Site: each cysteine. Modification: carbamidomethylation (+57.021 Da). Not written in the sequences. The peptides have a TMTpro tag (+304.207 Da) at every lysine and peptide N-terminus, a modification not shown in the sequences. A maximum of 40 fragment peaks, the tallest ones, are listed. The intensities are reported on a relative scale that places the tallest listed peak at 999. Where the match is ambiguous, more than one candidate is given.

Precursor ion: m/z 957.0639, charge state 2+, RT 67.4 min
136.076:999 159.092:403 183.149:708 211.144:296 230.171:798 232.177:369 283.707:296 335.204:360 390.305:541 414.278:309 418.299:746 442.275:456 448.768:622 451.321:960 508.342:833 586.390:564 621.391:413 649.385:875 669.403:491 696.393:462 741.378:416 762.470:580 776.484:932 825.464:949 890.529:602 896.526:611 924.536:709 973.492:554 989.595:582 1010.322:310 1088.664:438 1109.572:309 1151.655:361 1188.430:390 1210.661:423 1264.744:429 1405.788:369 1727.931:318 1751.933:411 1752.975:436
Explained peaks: 451.32 [y(1) +K], 508.34 [y(2) +G], 825.46 [y(5) +TTD], 924.54 [y(6) +V], 1151.66 [y(8) +QV], 1264.74 [y(9) +I], 649.39 [b(4)], 762.47 [b(5) +I], 890.53 [b(6) +Q], 989.60 [b(7) +V], 1088.66 [b(8) +V], 1405.79 [b(11) +TTD], 621.39 [a(4)]
Top candidate: SGSLIQVVTTDGK
Probability: 0.99
Alternatives: none
PTMs: only the fixed ones | Elemental formula: C71[13C]14H147N17[15N]4O27 | Precursor mass error: +0.3 ppm | Explained intensity: 37% | Backbone bonds with an ion: 7 of 12 | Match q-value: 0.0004 | Protein: Dihydropteridine reductase (Qdpr, Q8BVI4) | Position in protein: 221-233 | Organism: Mus musculus | Measured neutral mass: 1912.113 Da | Order not shown by the fragments: S1-L4, T9-D11

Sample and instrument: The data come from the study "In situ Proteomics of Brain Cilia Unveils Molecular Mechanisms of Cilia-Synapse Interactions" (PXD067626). The sample is from Mus musculus. Sample conditions: extract: streptavidin-enriched biotinylated proteins; fraction: fraction 7. The protease used was trypsin. Fragmentation mode: HCD.